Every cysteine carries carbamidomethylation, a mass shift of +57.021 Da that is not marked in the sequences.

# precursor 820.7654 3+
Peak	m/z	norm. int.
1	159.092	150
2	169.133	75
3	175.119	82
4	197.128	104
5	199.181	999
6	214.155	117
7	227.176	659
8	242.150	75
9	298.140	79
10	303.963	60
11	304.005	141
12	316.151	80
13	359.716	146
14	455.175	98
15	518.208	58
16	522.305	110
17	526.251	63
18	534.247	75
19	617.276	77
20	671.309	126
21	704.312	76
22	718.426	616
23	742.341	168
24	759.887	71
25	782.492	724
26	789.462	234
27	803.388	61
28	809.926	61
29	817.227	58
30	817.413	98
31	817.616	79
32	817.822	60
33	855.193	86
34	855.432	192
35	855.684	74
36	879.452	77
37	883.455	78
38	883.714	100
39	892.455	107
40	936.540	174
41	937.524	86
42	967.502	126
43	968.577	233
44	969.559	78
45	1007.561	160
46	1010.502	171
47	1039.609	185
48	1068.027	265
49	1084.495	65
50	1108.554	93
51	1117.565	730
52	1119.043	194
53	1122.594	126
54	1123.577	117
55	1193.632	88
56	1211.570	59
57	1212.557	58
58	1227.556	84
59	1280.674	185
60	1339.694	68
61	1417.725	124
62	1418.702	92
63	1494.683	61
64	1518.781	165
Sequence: IIVDSSEVVTHSADAFAPVAYLR (99%)
PTMs: none | Elemental formula: C111H174N28O35 | Error: +1.9 ppm | Share of listed intensity explained: 54% | Residues whose order the peaks leave open: S5-V9, P18-V19, A20-L22
Peak identities: 169.133: int. PV-28 | 175.119: y1 | 197.128: int. PV | 199.181: a2 | 227.176: b2 | 298.140: int. SEV-18 | 316.151: int. SEV | 359.716: y6^2 | 522.305: y4 | 718.426: y6 | 759.887: y14^2 | 789.462: y7 | 936.540: y8 | 1007.561: y9 | 1010.502: y19^2 | 1068.027: y20^2 | 1108.554: y21-18^2 | 1117.565: y21^2 | 1122.594: y10 | 1193.632: y11 | 1280.674: y12 | 1417.725: y13 | 1518.781: y14

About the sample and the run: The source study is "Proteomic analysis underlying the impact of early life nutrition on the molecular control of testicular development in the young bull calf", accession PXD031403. Taxonomy: Bos taurus. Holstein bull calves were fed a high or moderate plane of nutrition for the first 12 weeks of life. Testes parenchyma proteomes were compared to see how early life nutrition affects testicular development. The sample: material: testes parenchyma. Protease used: trypsin. The fragmentation method was HCD, and the measurements were made on Q Exactive.